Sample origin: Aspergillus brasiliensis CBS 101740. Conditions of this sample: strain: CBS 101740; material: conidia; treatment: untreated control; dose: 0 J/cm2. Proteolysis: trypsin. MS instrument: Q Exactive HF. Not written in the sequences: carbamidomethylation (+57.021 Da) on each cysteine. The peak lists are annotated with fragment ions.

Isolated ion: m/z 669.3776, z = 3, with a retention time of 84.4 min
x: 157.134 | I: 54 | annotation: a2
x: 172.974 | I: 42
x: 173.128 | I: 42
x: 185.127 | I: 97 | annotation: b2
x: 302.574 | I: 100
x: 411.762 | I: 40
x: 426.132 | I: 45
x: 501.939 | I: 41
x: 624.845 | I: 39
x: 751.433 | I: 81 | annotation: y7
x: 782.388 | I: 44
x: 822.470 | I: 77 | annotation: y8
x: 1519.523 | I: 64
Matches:
#1 IAAITNDTVATLASLAYAVK (0.60)
Measured neutral mass: 2005.111 Da